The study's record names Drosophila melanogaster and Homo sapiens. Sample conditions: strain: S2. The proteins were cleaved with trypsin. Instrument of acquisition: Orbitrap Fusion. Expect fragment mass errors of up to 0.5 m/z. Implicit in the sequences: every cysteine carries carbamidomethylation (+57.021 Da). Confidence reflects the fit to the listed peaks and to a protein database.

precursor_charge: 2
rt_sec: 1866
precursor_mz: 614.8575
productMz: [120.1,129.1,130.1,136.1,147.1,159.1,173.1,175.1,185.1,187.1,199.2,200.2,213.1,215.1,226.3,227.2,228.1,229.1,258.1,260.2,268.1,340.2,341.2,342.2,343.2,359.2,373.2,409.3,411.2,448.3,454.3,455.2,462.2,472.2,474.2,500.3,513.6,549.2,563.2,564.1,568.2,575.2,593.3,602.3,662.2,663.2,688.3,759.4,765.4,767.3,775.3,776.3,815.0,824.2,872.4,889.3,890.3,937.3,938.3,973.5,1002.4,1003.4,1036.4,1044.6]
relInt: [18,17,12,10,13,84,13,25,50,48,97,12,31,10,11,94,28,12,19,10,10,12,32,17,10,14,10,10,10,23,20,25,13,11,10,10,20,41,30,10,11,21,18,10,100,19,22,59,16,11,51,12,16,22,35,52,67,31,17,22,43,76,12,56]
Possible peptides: {"LLLNLVDCLR": 0.99}
Modifications: only the fixed ones
Formula: C54H97N15O15S
Precursor mass error: -0.4 ppm
Backbone bonds with an ion: 7 of 9
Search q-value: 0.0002
Measured neutral mass: 1227.700 Da
Order not shown by the fragments: C8-L9
Marked peaks: y(1) = 175.1, a(2) = 199.2, b(2) = 227.2, b(3) = 340.2, y(3) = 448.3, b(4) = 454.3, b(5)-H2O or y(9)-H2O++ = 549.2, y(4) = 563.2, y(4) isotope = 564.1, y(5) = 662.2, y(5) isotope = 663.2, y(6) = 775.3, y(6) isotope = 776.3, y(7) = 889.3, y(8) = 1002.4, b(9)-H2O = 1036.4